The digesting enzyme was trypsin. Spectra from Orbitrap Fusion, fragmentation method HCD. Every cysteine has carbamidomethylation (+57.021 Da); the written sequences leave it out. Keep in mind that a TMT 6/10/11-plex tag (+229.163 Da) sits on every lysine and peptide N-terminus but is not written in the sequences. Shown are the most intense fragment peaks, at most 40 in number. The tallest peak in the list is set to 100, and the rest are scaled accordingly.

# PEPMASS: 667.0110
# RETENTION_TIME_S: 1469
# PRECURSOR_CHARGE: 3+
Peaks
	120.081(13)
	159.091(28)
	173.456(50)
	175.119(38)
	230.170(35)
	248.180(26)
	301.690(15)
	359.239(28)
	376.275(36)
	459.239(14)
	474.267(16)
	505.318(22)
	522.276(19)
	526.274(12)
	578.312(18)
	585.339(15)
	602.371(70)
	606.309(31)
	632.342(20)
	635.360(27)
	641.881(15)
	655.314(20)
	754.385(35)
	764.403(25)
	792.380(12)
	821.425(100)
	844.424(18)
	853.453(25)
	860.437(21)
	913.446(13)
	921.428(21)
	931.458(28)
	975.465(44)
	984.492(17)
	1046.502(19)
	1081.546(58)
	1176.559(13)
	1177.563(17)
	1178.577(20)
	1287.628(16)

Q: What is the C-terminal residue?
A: Residue: arginine (R).

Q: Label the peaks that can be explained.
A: 175.119: y1 +R, 526.274: y4 +VHD, 655.314: y5 +E, 754.385: y6 +V, 853.453: y7 +V, 984.492: y8 +M, 1081.546: y9 +P, 522.276: b2 +EY, 635.360: b3 +L, 764.403: b4 +E, 821.425: b5 +G, 230.170: tag ion

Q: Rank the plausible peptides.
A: EYLEGPPMVVEVHDR
Certainty: 99%

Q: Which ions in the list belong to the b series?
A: b2, b3, b4 and b5.